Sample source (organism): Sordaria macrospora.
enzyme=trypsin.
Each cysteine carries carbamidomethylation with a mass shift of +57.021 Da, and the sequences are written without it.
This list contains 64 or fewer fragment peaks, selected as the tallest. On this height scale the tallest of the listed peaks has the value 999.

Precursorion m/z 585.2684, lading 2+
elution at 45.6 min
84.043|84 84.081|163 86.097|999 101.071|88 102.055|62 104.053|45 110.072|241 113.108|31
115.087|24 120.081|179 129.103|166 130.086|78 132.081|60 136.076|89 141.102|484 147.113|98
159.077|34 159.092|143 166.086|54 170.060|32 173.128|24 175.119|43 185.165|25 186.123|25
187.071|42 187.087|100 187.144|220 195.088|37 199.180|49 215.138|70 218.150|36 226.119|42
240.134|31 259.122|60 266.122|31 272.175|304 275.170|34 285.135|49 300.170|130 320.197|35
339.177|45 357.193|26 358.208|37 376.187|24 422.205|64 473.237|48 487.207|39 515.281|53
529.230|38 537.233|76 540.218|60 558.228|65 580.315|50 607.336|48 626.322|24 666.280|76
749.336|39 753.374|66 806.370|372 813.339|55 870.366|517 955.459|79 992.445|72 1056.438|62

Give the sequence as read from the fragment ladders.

Precursor m/z 585.2684 at 2+ works out to 1168.522 Da neutral mass.

y series | from C-terminus | start H2O + H+ (19.018):
y1 147.113: +128.095 = K
y2 275.170: +128.057 = Q
y3 422.205: +147.035 = M(+15.99)
y4 537.233: +115.028 = D
y5 666.280: +129.047 = E
y6 813.339: +147.059 = F
y7 870.366: +57.027 = G
y8 1056.438: +186.072 = W
Whole peptide (MH+) minus the last y ion: 113.09 = L/I

b series, N-terminal residue first, counted from a proton (1.007):
b2 300.170: +299.163 = a gap that could be L/I + W
b3 357.193: +57.023 = G

The peptide IWGFEDM(ox)QK is the match, with a theoretical mass of 1168.522 Da. The steps do not tell L from I, so the letters chosen there are not shown by the ladders.

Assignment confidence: 99%
Fragment ions:
E-H2O immonium	84.043
K-NH3 immonium	84.081
L/I immonium	86.097
Q immonium	101.071
E immonium	102.055
M immonium	104.053
F immonium	120.081
y1-H2O	129.103
y1-NH3	130.086
y1	147.113
W immonium	159.092
a2	272.175
y2	275.170
b2	300.170
b3-H2O	339.177
b3	357.193
y3-CH4SO	358.208
y3	422.205
y4-CH4SO	473.237
y4	537.233
y5	666.280
y7-CH4SO	806.370
y6	813.339
y7	870.366
y8-CH4SO	992.445
y8	1056.438